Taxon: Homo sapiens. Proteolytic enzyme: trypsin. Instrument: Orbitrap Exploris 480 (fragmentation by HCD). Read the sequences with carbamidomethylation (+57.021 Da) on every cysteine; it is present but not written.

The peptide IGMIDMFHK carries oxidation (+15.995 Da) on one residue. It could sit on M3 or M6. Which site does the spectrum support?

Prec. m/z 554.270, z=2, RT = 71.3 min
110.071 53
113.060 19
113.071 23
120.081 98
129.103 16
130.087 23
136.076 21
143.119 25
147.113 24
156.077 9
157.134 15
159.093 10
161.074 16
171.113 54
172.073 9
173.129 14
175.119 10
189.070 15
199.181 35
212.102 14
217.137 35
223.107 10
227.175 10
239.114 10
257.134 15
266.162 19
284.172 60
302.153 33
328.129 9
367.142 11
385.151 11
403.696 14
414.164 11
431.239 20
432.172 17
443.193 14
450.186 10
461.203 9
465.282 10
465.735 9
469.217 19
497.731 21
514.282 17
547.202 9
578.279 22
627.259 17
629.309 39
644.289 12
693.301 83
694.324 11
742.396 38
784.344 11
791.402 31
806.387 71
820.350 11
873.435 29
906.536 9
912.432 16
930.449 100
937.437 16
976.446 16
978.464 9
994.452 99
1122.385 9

So it is M6: IGMIDM[Oxidation]FHK. b3 at 302.153, y5 at 693.301 and y6 at 806.387 will fit M6 but will not fit M3.

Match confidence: almost certain
Assigned peaks: 930.449 is y8-CH4SO | 994.452 is y8 | 120.081 is imm F | 693.301 is y5 | 806.387 is y6 | 284.172 is y2 | 171.113 is b2 | 110.071 is imm H | 629.309 is y5-CH4SO | 302.153 is b3 | 873.435 is y7-CH4SO | 143.119 is a2 | 147.113 is y1 | 130.087 is y1-NH3 | 578.279 is y4 | 497.731 is y8++ | 431.239 is y3 | 266.162 is y2-H2O | 469.217 is y7++ | 432.172 is int. M[Oxidation]FH | 161.074 is int. GM-CO | 976.446 is y8-H2O | 937.437 is y7 | 129.103 is y1-H2O | 189.070 is int. GM | 403.696 is y6++